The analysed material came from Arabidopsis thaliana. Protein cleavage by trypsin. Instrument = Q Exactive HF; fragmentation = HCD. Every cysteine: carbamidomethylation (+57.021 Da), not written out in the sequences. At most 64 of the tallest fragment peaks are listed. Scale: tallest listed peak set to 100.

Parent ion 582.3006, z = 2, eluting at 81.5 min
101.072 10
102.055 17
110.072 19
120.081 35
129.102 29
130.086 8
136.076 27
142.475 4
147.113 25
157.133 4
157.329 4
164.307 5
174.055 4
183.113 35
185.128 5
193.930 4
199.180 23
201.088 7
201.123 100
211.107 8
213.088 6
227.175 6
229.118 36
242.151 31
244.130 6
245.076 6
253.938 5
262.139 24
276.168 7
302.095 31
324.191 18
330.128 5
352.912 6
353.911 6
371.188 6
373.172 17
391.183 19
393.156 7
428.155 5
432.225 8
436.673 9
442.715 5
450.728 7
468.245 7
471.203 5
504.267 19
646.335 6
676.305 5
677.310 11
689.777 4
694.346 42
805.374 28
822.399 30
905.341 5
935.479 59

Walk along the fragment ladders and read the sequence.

The neutral mass calculated from the precursor m/z 582.3006 and charge 2+ is 1162.587 Da.

y series | from C-terminus | start H2O + H+ (19.018):
y1 147.113: +128.095 = K
y2 262.139: +115.026 = D
y3 391.183: +129.044 = E
y4 504.267: +113.084 = L/I
y5 694.346: +190.079 = W(+3.99)
y6 822.399: +128.053 = Q
y7 935.479: +113.080 = L/I
From the last y ion to the intact peptide (MH+): 228.11 = possibly D + L/I, or E + V

Putting the steps together: [228.11]LQW[+3.9949]LEDK. This is not a full sequence. Read L as L or I.

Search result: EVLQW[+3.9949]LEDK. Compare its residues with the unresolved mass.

Gap 228.11 -> EV (228.111)
Whole peptide: calculated 1162.587 Da, measured 1162.587.

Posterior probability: 90%
Ions assigned:
m/z 201.12: a2
m/z 935.48: y7
m/z 694.35: y5
m/z 229.12: b2
m/z 242.15: int(LQ)
m/z 822.40: y6
m/z 129.10: y1-H2O
m/z 805.37: y6-NH3
m/z 147.11: y1
m/z 262.14: y2
m/z 504.27: y4
m/z 391.18: y3
m/z 324.19: b3-H2O
m/z 373.17: y3-H2O
m/z 102.06: a1
m/z 677.31: y5-NH3
m/z 101.07: Q immonium
m/z 432.23: int(LQW[+3.9949])
m/z 130.09: y1-NH3
m/z 211.11: b2-H2O
m/z 468.25: y7^2+
m/z 245.08: int(ED)
m/z 244.13: y2-H2O